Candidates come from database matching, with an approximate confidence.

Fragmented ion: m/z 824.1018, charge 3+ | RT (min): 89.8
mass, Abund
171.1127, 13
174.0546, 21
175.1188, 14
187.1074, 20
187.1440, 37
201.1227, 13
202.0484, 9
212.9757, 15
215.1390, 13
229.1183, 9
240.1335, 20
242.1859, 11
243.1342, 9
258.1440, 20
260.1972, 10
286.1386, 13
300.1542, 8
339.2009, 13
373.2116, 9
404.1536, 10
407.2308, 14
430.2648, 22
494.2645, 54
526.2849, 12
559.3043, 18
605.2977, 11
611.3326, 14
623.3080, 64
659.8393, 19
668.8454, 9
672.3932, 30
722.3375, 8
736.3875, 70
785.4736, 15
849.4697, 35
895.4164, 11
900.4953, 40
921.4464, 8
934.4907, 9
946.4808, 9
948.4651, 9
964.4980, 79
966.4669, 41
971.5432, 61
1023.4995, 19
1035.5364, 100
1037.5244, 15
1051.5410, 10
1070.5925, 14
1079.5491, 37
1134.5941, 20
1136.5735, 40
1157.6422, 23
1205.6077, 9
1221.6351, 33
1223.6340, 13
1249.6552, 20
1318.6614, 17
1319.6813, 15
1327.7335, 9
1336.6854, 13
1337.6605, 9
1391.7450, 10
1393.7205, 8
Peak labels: 260.1972 = y2 +LK | 407.2308 = y3 +M[Oxidation] | 494.2645 = y4 +S | 623.3080 = y5 +E | 736.3875 = y6 +I | 849.4697 = y7 +L | 964.4980 = y8 +D | 1035.5364 = y9 +A | 1134.5941 = y10 +V | 1221.6351 = y11 +S | 1391.7450 = y13 +GL | 242.1859 = b2 +LK | 966.4669 = b8 | 1079.5491 = b9 +I | 1136.5735 = b10 +G | 1249.6552 = b11 +L | 1336.6854 = b12 +S | 668.8454 = b12(2+) | 430.2648 = y4-64 | 559.3043 = y5-64 | 605.2977 = y5-18 | 672.3932 = y6-64 | 785.4736 = y7-64 | 900.4953 = y8-64 | 946.4808 = y8-18 | 971.5432 = y9-64 | 1157.6422 = y11-64 | 948.4651 = b8-18 | 1318.6614 = b12-18 | 659.8393 = b12-18(2+) | 171.1127 = IG internal | 187.1074 = SV internal | 201.1227 = LS internal | 215.1390 = IE-28 internal | 229.1183 = DL internal | 240.1335 = GLS-18 internal | 243.1342 = IE internal | 258.1440 = GLS internal | 286.1386 = VAD internal | 300.1542 = ADL internal | 404.1536 = NW[Dioxidation]A internal
Ranked matches:
- LKGYTNW[Dioxidation]AIGLSVADLIESM[Oxidation]LK - 80%
Observed mass: 2469.284 Da

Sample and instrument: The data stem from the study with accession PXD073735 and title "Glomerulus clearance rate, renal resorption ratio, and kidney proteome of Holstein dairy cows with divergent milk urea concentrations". Source species: Bos taurus. The sample: strain: German Holstein; material: kidney cortex and medulla; medium: total mixed ration, 15% crude protein. The enzyme used for digestion was trypsin. The measurements were made on Q Exactive HF.